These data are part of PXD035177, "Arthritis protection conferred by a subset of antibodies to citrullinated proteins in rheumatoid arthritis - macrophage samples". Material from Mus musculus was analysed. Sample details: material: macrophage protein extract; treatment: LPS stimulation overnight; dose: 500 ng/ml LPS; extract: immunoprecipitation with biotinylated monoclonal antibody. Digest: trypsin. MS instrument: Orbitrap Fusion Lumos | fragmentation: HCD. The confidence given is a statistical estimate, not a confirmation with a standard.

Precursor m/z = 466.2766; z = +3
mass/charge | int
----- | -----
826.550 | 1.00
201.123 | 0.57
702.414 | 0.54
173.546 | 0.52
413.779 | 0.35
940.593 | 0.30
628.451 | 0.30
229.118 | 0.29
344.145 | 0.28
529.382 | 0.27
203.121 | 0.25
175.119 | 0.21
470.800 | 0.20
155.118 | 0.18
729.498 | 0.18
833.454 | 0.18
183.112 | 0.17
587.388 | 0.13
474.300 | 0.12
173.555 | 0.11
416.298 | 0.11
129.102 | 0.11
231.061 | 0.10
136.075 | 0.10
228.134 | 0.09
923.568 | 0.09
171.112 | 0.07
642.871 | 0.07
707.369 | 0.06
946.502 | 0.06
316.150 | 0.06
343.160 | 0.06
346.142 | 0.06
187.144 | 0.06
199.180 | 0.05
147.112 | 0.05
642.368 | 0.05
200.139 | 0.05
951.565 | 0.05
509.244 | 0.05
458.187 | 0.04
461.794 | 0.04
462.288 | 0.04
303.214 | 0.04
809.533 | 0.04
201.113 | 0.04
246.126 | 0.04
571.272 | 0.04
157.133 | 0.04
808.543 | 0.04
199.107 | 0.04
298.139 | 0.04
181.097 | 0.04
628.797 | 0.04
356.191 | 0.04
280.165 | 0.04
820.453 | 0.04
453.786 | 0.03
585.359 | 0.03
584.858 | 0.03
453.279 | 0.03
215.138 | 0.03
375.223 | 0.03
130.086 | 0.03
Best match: LDDINPTVLIKR (0.99)
PTMs: none | Error: -0.4 ppm | Share of listed intensity explained: 60% | Bonds covered: 11 of 11 | Protein match: Prostaglandin G/H synthase 2 (Ptgs2, Q05769) | Residues: 588-599 | Order not shown by the fragments: none
Assignments: 175.119 y1 | 303.214 y2 | 416.298 y3 | 529.382 y4 | 628.451 y5 | 729.498 y6 | 826.550 y7 | 413.779 y7^2 | 940.593 y8 | 470.800 y8^2 | 584.858 y10^2 | 642.368 y11^2 | 229.118 b2 | 344.145 b3 | 571.272 b5 | 200.139 y3-NH3^2 | 808.543 y7-H2O | 923.568 y8-NH3 | 461.794 y8-H2O^2 | 462.288 y8-NH3^2 | 201.123 a2 | 316.150 a3 | 171.112 int(PT-CO) | 181.097 int(PT-H2O) | 199.107 int(PT) | 228.134 int(IN) | 231.061 int(DD) | 343.160 int(DIN) | 458.187 int(DDIN) | 585.359 y10^2 13C | 642.871 y11^2 13C